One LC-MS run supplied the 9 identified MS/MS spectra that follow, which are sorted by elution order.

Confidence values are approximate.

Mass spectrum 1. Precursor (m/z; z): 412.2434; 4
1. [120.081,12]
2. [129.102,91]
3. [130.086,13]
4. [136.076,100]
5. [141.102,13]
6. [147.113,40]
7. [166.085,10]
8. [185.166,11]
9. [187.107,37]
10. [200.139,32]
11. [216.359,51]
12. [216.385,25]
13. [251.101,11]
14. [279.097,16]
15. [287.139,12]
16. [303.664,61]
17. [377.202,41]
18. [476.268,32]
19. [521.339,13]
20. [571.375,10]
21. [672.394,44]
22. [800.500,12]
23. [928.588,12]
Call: NLYDVIKKPVVTEK (prob. 99%)
Elemental formula: C76H128N18O22
Stretches of unproven order: N1-V5, P9-V10, T12-E13
Ion assignments: 129.10: y1-H2O | 130.09: y1-NH3 | 136.08: immonium Y | 147.11: y1 | 200.14: a2 | 251.10: internal-YD-CO | 279.10: internal-YD | 377.20: y3 | 476.27: y4 | 521.34: y9²⁺ | 672.39: y6 | 800.50: y7 | 928.59: y8

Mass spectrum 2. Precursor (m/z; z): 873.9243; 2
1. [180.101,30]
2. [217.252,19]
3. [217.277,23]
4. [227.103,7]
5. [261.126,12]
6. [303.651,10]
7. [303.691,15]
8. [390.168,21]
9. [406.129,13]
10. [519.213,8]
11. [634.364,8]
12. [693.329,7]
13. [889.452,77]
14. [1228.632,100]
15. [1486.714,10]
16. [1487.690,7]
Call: IM[Oxidation]EEPELPVSATC[Carbamidomethyl]VR (prob. 90%)
Elemental formula: C73H123N19O26S2
Stretches of unproven order: I1-M2, P5-L7, P8-V9, S10-R15
Ion assignments: 227.10: internal-EP | 261.13: b2 | 390.17: b3 | 406.13: internal-M[Oxidation]EE | 519.21: b4 | 693.33: y6 | 889.45: y8 | 1228.63: y11 | 1486.71: y13

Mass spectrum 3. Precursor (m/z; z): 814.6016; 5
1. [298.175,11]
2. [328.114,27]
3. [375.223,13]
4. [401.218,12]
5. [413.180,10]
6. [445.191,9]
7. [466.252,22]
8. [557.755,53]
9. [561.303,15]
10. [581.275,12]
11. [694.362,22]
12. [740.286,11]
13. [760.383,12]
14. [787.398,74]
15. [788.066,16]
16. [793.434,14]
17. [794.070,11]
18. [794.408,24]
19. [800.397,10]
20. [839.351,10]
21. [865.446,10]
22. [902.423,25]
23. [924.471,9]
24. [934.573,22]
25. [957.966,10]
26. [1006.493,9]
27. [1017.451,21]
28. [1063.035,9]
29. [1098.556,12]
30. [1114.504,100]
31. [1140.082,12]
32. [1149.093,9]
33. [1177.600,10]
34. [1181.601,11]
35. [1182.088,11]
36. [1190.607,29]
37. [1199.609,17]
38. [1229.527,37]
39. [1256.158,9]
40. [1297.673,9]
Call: LQKPKPIEPEDLDC[Carbamidomethyl]NHPIATTITEVDPDDPEWVEK (prob. 90%)
Elemental formula: C179H278N44O62S
Stretches of unproven order: L1-E8, P9-H16, T23-V25, P30-E31, V33-K35
Ion assignments: 328.11: internal-DPD | 375.22: y3 | 413.18: internal-PEW | 445.19: internal-TEVD | 557.76: y9²⁺ | 561.30: y4 | 740.29: internal-PDDPEW | 787.40: y6 | 902.42: y7 | 934.57: b8 | 957.97: b16²⁺ | 1006.49: b17²⁺ | 1017.45: y8 | 1063.04: b18²⁺ | 1098.56: b19²⁺ | 1114.50: y9 | 1140.08: b20-H2O²⁺ | 1149.09: b20²⁺ | 1190.61: b21-H2O²⁺ | 1199.61: b21²⁺ | 1229.53: y10 | 1256.16: b22²⁺ | 1297.67: b23-H2O²⁺
Apparently also in the isolation window: EGLMTTIHAYTGDQMVLDGPHR (3+), giving 466.25: y4 | 581.28: y5 | 694.36: y6 | 793.43: y7 | 924.47: y8

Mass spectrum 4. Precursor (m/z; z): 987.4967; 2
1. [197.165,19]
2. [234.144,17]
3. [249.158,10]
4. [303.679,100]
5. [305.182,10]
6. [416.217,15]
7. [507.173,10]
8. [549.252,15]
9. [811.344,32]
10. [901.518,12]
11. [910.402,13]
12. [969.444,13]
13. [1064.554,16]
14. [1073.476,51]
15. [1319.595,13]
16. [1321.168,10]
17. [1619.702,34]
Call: KIIGNEFVYVFDDEASK (prob. 99%)
Elemental formula: C91H136N20O29
Stretches of unproven order: K1-I3, G4-E6, F7-V8, F11-D12, D13-E14, S16-K17
Ion assignments: 234.14: y2 | 305.18: y3 | 416.22: y4-H2O | 507.17: internal-FDDE | 549.25: y5 | 811.34: y7 | 901.52: b8 | 910.40: y8 | 1073.48: y9 | 1319.60: y11 | 1619.70: y14

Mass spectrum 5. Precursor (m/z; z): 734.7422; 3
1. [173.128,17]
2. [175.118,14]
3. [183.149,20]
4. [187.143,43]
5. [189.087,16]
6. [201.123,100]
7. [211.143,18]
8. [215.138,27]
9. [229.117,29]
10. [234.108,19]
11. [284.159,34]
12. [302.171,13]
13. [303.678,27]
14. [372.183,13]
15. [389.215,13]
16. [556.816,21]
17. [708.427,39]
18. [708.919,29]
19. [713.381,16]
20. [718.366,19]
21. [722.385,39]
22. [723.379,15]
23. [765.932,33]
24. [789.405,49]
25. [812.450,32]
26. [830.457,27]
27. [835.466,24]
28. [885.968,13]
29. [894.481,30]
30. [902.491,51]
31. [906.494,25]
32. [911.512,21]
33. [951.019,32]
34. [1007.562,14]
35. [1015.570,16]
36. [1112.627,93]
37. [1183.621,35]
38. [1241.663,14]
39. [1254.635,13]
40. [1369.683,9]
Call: KGEVGELVVTGGGLAIGYLNQK (prob. 90%)
Elemental formula: C98H164N26O31
Stretches of unproven order: K1-L7, T10-G13, G17-L19, N20-K22
Ion assignments: 372.18: y3-NH3 | 389.22: y3 | 713.38: b7 | 722.39: y6 | 812.45: b8 | 835.47: y7 | 894.48: b9-NH3 | 906.49: y8 | 911.51: b9 | 1183.62: b13
Apparently also in the isolation window: DIEPLLANLTENK (2+), giving 229.12: b2 | 789.41: y7 | 902.49: y8 | 1015.57: y9 | 1112.63: y10 | 1241.66: y11

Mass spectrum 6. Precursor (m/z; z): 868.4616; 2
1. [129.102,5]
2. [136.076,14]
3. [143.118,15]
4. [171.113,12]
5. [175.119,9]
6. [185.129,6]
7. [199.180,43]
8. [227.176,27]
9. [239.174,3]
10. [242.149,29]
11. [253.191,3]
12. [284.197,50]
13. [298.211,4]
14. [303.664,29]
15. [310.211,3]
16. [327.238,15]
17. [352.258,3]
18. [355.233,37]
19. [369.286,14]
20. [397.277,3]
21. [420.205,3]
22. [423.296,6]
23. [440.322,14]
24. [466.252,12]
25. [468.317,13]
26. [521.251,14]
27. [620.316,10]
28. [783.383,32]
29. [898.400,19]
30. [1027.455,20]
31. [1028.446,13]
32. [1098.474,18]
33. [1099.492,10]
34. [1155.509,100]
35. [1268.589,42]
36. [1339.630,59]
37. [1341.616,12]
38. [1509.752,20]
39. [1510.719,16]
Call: LIGIALGAEDYVTNMR (prob. 90%)
Elemental formula: C76H126N20O24S
Stretches of unproven order: N14-M15
Ion assignments: 136.08: immonium Y | 143.12: internal-IG-CO | 171.11: internal-IG | 175.12: y1 | 185.13: internal-IA | 199.18: a2 | 227.18: b2 | 242.15: internal-GIA | 284.20: b3 | 298.21: internal-IAL | 355.23: internal-IGIA | 369.29: a4 | 397.28: b4 | 420.21: y3 | 440.32: a5 | 468.32: b5 | 521.25: y4 | 620.32: y5 | 783.38: y6 | 898.40: y7 | 1027.46: y8 | 1098.47: y9 | 1155.51: y10 | 1268.59: y11 | 1339.63: y12 | 1509.75: y14

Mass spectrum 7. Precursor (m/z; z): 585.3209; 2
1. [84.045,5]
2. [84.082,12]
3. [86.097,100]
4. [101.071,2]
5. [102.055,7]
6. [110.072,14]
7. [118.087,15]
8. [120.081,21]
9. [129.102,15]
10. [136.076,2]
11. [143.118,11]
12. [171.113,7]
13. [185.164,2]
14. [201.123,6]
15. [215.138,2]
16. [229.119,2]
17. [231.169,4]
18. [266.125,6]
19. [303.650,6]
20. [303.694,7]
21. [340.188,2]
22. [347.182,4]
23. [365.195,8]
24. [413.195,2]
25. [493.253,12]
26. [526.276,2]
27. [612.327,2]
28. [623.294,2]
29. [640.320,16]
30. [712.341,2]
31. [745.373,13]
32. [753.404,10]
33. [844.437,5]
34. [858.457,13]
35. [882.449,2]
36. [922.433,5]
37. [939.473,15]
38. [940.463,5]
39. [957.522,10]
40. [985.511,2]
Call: NLHQFLEGLV (prob. 99%)
Elemental formula: C54H84N14O15
Stretches of unproven order: N1-H3
Ion assignments: 84.05: immonium E-H2O | 86.10: immonium L/I | 101.07: immonium Q | 102.06: immonium E | 110.07: immonium H | 118.09: y1 | 120.08: immonium F | 143.12: internal-GL-CO | 171.11: internal-GL | 231.17: y2 | 266.13: internal-HQ | 347.18: b3-H2O | 365.20: b3 | 413.20: internal-HQF | 493.25: b4 | 526.28: internal-LHQF | 612.33: a5 | 623.29: b5-NH3 | 640.32: b5 | 753.40: b6 | 882.45: b7 | 922.43: b8-NH3 | 939.47: b8

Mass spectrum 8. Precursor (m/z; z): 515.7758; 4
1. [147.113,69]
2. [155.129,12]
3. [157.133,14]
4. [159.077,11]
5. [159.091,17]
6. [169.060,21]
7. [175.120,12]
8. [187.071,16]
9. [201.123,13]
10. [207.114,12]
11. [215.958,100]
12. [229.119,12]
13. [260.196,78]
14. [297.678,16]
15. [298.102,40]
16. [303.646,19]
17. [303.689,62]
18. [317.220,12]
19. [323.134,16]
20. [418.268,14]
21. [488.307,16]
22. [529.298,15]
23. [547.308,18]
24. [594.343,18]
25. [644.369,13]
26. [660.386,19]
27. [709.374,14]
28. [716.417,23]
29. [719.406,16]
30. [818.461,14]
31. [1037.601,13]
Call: EGEAISWHLAHILDLDLK (prob. 90%)
Elemental formula: C94H146N24O28
Stretches of unproven order: E1-G2, E3-W7, H8-L9, A10-I12, L13-D14, L15-D16
Ion assignments: 147.11: y1 | 159.08: a2 | 159.09: immonium W | 169.06: b2-H2O | 187.07: b2 | 201.12: internal-IS | 229.12: internal-LD | 260.20: y2 | 298.10: b3-H2O | 488.31: y4 | 644.37: y11²⁺ | 716.42: y6 | 1037.60: y9

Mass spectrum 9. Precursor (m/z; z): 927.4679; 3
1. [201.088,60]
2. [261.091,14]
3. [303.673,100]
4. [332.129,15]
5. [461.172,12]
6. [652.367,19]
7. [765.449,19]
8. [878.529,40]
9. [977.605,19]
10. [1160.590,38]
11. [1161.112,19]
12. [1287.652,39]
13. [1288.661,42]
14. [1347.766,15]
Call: AEMEYQQSESHLQELVLLYTQLK (prob. 90%)
Elemental formula: C123H194N30O41S
Stretches of unproven order: A1-E2, Y5-L12, Q13-L15, Y19-K23
Ion assignments: 201.09: b2 | 261.09: internal-EM | 332.13: b3 | 461.17: b4 | 652.37: y5 | 765.45: y6 | 878.53: y7 | 977.61: y8 | 1160.59: y19²⁺ | 1347.77: y11

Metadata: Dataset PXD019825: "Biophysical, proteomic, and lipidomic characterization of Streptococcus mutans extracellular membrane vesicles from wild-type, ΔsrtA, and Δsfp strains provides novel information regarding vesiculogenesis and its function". The sample was obtained from Streptococcus mutans serotype C. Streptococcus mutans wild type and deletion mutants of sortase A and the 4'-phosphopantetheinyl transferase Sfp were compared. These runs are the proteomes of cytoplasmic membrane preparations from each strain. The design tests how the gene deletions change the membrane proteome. The sample: material: cytoplasmic membrane; medium: Terleckyj defined medium; genotype: wild type. Proteins were subjected to digestion with trypsin. Note that the instrument was Q Exactive HF.